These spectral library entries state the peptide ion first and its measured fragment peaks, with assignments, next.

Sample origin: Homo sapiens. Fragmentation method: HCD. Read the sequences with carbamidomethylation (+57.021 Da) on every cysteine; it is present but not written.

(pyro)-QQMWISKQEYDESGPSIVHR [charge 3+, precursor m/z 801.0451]
> 175.119 [66] [y1]
> 216.134 [20] [internal-SK]
> 235.144 [25]
> 240.097 [61] [b2]
> 242.149 [37]
> 258.108 [17] [internal-QE]
> 263.138 [62]
> 295.140 [18]
> 312.177 [31] [y2]
> 318.126 [33] [internal-MW]
> 334.175 [76]
> 343.141 [17] [a3]
> 354.710 [45] [y6^2]
> 371.137 [54] [b3]
> 383.221 [19] [y7^2]
> 411.245 [51] [y3]
> 524.329 [26] [y4]
> 529.222 [56] [a4]
> 557.216 [97] [b4]
> 577.327 [23]
> 595.302 [35]
> 595.804 [78]
> 611.362 [44] [y5]
> 670.300 [20] [b5]
> 708.413 [95] [y6]
> 716.331 [18]
> 751.325 [26]
> 765.437 [91] [y7]
> 852.468 [100] [y8]
> 866.417 [28] [y15^2]
> 963.494 [17] [y9-H2O]
> 981.510 [38] [y9]
> 1096.532 [50] [y10]
> 1142.525 [24] [b9]
> 1153.643 [46]
> 1189.594 [17]
> 1190.604 [27]
> 1259.603 [32] [y11]
> 1358.680 [23]
> 1388.649 [25] [y12]
Confidence in the match: 0.99